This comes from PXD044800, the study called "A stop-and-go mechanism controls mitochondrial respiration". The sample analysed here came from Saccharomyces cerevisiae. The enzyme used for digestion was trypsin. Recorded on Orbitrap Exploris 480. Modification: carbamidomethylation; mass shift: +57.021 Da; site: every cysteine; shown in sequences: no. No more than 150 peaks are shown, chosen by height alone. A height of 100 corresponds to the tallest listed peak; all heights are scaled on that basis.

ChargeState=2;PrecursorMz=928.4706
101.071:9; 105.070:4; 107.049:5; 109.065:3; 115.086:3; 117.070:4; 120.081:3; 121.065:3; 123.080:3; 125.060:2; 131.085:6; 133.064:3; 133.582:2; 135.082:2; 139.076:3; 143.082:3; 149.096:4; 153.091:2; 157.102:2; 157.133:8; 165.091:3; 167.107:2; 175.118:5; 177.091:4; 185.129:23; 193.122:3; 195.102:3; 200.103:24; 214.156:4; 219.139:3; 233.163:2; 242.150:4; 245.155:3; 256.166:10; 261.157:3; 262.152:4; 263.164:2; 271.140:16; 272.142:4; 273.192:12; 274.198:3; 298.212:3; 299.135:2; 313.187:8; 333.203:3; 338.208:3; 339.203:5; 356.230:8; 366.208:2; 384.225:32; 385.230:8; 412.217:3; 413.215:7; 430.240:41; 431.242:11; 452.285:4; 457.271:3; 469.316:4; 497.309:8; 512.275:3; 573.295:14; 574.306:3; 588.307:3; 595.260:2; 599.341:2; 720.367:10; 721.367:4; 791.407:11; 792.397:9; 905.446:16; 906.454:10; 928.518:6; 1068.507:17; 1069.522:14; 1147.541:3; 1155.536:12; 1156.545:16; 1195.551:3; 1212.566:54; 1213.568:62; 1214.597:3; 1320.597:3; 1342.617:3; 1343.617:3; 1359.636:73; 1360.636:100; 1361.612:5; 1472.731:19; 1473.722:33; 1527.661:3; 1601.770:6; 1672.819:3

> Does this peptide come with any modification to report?
Yes, as follows: methylation on E13.

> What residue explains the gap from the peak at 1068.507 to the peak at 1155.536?
A residue mass of 87.032, that of serine (S), matches the observed gap of 87.029.

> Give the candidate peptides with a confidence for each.
LAAQIFGSYNAFE[Methyl]PASR (prob. 90%)

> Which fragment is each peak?
175.118 y1; 262.152 y2; 430.240 y4; 573.295 y5; 720.367 y6; 791.407 y7; 905.446 y8; 1068.507 y9; 1155.536 y10; 1212.566 y11; 1359.636 y12; 1472.731 y13; 185.129 b2; 256.166 b3; 384.225 b4; 497.309 b5; 413.215 y4-NH3; 1195.551 y11-NH3; 1342.617 y12-NH3; 366.208 b4-H2O; 157.133 a2; 356.230 a4; 469.316 a5; 115.086 internal AA-CO; 143.082 internal AA; 200.103 internal AQ; 214.156 internal QI-CO; 242.150 internal QI; 271.140 internal AAQ; 313.187 internal AQI; 101.071 imm Q; 120.081 imm F; 272.142 internal AAQ 13C; 385.230 b4 13C; 431.242 y4 13C; 721.367 y6 13C; 906.454 y8 13C; 1156.545 y10 13C; 1213.568 y11 13C; 1343.617 y12-NH3 13C; 1360.636 y12 13C

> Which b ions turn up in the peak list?
b2, b3, b4 and b5.

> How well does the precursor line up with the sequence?
The error is +0.1 ppm relative to the theoretical m/z of 928.4705.

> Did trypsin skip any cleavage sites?
No missed sites.

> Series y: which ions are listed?
y1, y2, y4, y5, y6, y7, y8, y9, y10, y11, y12 and y13.